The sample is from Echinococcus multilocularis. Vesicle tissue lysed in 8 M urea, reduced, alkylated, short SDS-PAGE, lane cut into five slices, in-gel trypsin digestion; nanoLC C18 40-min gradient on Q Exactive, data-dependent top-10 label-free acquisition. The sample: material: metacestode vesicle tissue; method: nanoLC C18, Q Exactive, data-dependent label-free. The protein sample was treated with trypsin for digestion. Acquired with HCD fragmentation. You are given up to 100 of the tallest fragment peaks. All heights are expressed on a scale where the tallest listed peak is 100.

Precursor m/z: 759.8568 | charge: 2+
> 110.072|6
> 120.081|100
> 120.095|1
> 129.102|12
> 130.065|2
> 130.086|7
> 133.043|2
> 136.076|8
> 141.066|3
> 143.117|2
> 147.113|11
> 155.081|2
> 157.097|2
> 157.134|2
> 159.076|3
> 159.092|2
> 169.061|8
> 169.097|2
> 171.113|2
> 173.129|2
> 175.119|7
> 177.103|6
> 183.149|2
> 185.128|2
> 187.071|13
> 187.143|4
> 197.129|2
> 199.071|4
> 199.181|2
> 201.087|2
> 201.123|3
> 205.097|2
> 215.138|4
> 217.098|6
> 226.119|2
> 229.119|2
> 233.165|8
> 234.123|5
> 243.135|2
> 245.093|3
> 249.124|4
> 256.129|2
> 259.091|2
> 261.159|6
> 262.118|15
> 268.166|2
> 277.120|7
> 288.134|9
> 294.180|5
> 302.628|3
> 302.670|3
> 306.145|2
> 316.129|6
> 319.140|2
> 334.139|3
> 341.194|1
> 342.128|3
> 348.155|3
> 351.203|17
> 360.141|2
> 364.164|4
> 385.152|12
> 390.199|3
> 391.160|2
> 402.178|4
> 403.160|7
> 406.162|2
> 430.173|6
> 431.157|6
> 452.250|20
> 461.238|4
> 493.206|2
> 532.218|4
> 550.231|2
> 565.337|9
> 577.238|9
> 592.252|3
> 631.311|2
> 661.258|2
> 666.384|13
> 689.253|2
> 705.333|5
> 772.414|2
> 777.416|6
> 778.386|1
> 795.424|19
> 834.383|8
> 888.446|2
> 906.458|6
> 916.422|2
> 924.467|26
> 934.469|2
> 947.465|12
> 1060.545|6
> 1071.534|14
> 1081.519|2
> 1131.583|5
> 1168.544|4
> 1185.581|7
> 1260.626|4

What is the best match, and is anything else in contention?
EGFNFEETLTGFK
Confidence: confident
Other candidates: none in contention

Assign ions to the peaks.
147.113 y1 +K, 294.180 y2 +F, 351.203 y3 +G, 452.250 y4 +T, 565.337 y5 +L, 666.384 y6 +T, 795.424 y7 +E, 924.467 y8 +E, 1071.534 y9 +F, 1185.581 y10 +N, 187.071 b2 +EG, 334.139 b3 +F, 129.102 y1-H2O, 130.086 y1-NH3, 777.416 y7-H2O, 906.458 y8-H2O, 1168.544 y10-NH3, 169.061 b2-H2O, 316.129 b3-H2O, 430.173 b4-H2O, 431.157 b4-NH3, 577.238 b5-H2O, 159.076 a2, 306.145 a3, 177.103 internal-GF-CO, 187.143 internal-TL-CO, 197.129 internal-TL-H2O, 205.097 internal-GF, 215.138 internal-TL, 234.123 internal-FN-CO, 249.124 internal-FE-CO, 259.091 internal-EE, 262.118 internal-FN, 277.120 internal-FE, 319.140 internal-GFN, 342.128 internal-EET-H2O, 360.141 internal-EET, 391.160 internal-NFE, 406.162 internal-FEE, 120.081 immonium F

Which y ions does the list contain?
y1, y2, y3, y4, y5, y6, y7, y8, y9 and y10.

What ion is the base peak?
The m/z 120.081 peak is immonium F, meaning the immonium ion of phenylalanine.

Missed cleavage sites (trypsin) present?
None.